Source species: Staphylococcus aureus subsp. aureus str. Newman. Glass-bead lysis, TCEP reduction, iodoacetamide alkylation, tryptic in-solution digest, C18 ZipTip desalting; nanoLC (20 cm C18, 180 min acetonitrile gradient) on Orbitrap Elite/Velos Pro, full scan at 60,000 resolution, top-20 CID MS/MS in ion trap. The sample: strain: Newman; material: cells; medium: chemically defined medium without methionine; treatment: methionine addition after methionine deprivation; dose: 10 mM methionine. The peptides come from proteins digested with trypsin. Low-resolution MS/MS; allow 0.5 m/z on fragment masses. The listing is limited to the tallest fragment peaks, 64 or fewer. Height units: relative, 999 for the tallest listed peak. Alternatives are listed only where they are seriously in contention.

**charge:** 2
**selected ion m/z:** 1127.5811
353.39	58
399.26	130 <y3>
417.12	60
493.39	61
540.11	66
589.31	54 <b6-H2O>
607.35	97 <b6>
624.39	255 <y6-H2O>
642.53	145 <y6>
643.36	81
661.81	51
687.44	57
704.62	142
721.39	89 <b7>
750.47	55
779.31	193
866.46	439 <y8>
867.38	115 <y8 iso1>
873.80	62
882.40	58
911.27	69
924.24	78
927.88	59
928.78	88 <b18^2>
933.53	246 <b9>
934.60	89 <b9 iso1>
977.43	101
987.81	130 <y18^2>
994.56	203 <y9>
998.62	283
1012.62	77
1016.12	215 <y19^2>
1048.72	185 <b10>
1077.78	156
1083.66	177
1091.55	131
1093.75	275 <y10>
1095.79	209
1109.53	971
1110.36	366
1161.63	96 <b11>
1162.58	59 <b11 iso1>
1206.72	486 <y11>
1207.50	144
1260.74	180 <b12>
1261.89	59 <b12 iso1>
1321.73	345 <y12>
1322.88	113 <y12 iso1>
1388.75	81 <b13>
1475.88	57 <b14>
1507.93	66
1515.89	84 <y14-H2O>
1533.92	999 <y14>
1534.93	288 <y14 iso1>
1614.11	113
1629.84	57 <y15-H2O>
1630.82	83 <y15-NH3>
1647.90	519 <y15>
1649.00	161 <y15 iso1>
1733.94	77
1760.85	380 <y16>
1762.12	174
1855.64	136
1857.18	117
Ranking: {"SK(+8)GNVINPDDIVQSHGADTLR(+10)": "confident, 99%"}
Elemental formula: C81[13C]12H154N24[15N]6O34
Calculated monoisotopic mass: 2253.1468 Da
Precursor mass error: +0.4 ppm
Matched intensity: 60%
Bonds covered: 13 of 20
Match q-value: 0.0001
Organism: Staphylococcus aureus
Precursor neutral mass: 2253.148 Da
Order not fixed by the main ion series: S1-K2, N4-V5, P8-D9, G16-D18, T19-R21